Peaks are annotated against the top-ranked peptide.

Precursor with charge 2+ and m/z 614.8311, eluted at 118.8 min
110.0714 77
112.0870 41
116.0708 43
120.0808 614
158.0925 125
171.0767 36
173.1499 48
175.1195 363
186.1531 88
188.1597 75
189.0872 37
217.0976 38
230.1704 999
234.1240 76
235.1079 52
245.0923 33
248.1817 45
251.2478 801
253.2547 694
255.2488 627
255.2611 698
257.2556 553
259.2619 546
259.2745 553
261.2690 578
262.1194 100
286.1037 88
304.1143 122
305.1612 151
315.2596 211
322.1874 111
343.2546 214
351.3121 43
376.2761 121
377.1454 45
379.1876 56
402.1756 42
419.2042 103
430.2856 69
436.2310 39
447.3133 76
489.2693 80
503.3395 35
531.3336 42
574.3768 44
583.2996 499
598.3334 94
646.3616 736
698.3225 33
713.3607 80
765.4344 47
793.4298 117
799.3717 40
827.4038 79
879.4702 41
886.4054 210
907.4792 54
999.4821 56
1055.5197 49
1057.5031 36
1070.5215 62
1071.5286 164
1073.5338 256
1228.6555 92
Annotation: 175.1195 -> y1 | 322.1874 -> y2 | 436.2310 -> y3 | 583.2996 -> y4 | 698.3225 -> y5 | 799.3717 -> y6 | 886.4054 -> y7 | 343.2546 -> b1 | 430.2856 -> b2 | 531.3336 -> b3 | 646.3616 -> b4 | 793.4298 -> b5 | 907.4792 -> b6 | 158.0925 -> y1-NH3 | 305.1612 -> y2-NH3 | 419.2042 -> y3-NH3 | 315.2596 -> a1 | 503.3395 -> a3 | 765.4344 -> a5 | 1228.6555 -> precursor | 286.1037 -> STD-H2O internal | 304.1143 -> STD internal | 377.1454 -> DFN internal | 112.0870 -> Imm-R-NH3 | 120.0808 -> Imm-F | 230.1704 -> cleaved tag
Candidates:
1) (tmt)-ISTDFNFR 0.99
Calculated monoisotopic mass: 1227.6451 Da
Matched intensity: 42%
Backbone bonds with an ion: 7 of 7
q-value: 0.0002
Order taken from the database: none

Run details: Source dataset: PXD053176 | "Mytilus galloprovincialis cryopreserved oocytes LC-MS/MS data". The sample derives from Mytilus galloprovincialis. Sample details: material: oocytes; multiplexed conditions: seawater control, DMSO 1.5 M, ethylene glycol 1.5 M, each cryoprotectant with flash freezing or monitored slow freezing; fraction: 6. enzyme=trypsin. MS instrument: LTQ Orbitrap Elite.